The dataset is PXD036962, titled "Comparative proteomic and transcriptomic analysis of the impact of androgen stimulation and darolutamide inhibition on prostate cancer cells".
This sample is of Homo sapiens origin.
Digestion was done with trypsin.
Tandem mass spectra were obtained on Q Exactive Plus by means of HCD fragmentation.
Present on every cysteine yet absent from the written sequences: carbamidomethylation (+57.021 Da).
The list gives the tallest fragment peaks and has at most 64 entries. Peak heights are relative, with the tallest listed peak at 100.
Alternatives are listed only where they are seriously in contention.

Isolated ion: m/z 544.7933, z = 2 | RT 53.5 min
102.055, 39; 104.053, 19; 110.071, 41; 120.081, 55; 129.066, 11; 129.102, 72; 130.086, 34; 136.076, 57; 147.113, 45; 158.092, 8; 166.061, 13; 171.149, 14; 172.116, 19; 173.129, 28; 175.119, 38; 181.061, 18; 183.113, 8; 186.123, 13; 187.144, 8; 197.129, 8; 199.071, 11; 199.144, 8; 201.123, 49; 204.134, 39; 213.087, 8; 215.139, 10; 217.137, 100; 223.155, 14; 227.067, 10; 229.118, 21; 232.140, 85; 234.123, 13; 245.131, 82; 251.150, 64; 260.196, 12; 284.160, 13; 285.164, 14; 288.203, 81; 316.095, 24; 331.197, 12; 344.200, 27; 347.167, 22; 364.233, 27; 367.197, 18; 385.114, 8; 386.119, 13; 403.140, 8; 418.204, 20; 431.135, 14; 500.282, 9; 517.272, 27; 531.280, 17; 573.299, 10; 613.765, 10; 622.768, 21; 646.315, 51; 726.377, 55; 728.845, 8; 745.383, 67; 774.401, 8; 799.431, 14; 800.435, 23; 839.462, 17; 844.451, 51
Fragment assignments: imm(E) = 102.055, imm(M) = 104.053, y1-NH3 = 158.092, y1 = 175.119, a2 = 217.137, y2 = 232.140, b2 = 245.131, b3 = 344.200, y3 = 347.167, y4 = 418.204, y5 = 517.272, y6 = 646.315, y7 = 745.383, y8 = 844.451
Candidate: MLVVEVAN[Deamidated]GR
Reliability: almost certain, 99%
PTMs: deamidation on N8
Theoretical neutral mass: 1087.5696 Da
Bond coverage: 8 of 9
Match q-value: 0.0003
From protein: tRNA-splicing endonuclease subunit Sen34 (TSEN34, Q9BSV6)